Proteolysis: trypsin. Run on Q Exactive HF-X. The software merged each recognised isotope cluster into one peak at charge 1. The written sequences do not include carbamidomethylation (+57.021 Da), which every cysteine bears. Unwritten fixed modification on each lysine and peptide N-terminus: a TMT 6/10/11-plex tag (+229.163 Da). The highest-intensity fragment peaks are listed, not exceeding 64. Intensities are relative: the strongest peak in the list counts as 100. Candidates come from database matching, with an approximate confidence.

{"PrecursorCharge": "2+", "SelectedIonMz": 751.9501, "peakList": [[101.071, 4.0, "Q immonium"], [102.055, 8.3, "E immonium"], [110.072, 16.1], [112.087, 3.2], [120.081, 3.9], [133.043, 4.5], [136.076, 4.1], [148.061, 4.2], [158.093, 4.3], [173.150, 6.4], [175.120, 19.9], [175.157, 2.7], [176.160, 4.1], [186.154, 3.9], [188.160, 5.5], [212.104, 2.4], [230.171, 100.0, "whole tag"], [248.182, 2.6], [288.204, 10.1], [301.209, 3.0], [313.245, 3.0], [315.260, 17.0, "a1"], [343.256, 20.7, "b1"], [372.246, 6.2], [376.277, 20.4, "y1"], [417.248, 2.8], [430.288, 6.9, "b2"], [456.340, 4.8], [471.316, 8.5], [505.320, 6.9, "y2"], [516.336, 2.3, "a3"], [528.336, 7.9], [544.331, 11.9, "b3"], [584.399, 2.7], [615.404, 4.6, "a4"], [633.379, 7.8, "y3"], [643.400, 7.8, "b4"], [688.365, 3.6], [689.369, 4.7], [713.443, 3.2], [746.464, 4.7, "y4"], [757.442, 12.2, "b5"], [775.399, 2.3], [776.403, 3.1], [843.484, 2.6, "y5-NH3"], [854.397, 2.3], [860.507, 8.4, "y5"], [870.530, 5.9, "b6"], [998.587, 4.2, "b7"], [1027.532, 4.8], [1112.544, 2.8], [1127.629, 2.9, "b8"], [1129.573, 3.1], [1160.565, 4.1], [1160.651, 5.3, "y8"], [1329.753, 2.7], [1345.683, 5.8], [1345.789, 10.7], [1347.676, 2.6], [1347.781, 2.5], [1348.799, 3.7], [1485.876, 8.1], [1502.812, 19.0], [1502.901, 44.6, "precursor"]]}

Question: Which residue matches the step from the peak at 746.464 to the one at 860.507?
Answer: The gap comes to 114.043. The residue that fits is asparagine (N), residue mass 114.043.

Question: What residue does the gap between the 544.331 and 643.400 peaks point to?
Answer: A difference of 99.069 is observed; it matches valine (V), residue mass 99.068.

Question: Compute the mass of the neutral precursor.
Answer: Neutral mass = 2 × (m/z − 1.00728) = 1501.886 Da.

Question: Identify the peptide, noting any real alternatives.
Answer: {"LSNVNLQEK": 0.99}

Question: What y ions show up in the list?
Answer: y1, y2, y3, y4, y5 and y8.

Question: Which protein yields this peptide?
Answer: Nucleolar complex protein 2 homolog (NOC2L, Q9Y3T9), residues 508 to 516.

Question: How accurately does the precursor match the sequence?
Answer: m/z calculated: 751.9508. Resulting error: -0.9 ppm.